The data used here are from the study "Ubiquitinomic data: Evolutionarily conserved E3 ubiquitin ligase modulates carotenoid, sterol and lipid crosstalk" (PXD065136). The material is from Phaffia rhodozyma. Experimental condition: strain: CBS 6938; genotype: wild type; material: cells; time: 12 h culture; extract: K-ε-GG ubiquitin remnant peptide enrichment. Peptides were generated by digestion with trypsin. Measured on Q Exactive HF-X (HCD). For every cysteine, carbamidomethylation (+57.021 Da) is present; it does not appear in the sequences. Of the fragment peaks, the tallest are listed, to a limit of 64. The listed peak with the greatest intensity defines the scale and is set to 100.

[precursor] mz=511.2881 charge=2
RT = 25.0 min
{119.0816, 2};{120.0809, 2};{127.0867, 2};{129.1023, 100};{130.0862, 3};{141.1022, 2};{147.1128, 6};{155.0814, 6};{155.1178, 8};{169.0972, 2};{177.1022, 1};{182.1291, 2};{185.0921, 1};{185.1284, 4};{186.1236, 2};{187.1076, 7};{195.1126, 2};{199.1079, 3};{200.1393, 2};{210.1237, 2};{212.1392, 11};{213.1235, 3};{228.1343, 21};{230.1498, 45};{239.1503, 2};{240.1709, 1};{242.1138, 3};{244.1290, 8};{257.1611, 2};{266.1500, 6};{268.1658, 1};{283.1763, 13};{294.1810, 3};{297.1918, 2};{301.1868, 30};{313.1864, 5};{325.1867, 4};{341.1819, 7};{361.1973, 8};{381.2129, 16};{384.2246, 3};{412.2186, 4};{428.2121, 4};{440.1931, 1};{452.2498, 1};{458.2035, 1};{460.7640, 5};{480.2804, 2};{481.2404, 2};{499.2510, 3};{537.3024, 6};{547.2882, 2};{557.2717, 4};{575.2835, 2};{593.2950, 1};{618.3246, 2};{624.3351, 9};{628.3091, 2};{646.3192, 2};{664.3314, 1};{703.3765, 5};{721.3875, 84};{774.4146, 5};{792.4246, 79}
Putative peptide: TKAPSGVSFK - near certain
Modified residues: none
Molecular formula: C46H76N12O14
Precursor error: +1.2 ppm
Cleavages seen: 9 of 9
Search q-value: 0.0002
From protein: Voltage-dependent ion-selective channel (A0A0F7SW09)
Residues: 35-44
Residues the ladder does not order: none
Marked peaks: 147.11 (y1), 294.18 (y2), 381.21 (y3), 480.28 (y4), 537.30 (y5), 624.34 (y6), 721.39 (y7), 361.20 (y7 2+), 792.42 (y8), 460.76 (y9 2+), 230.15 (b2), 301.19 (b3), 129.10 (y1-H2O), 130.09 (y1-NH3), 703.38 (y7-H2O), 774.41 (y8-H2O), 452.25 (y9-NH3 2+), 212.14 (b2-H2O), 213.12 (b2-NH3), 283.18 (b3-H2O), 141.10 (AP-CO internal), 169.10 (AP internal), 185.09 (PS internal), 187.11 (VS internal), 200.14 (KA internal), 242.11 (PSG internal), 244.13 (SGV internal), 297.19 (KAP internal), 341.18 (PSGV internal), 384.22 (KAPS internal), 428.21 (PSGVS internal), 575.28 (PSGVSF internal), 120.08 (imm F)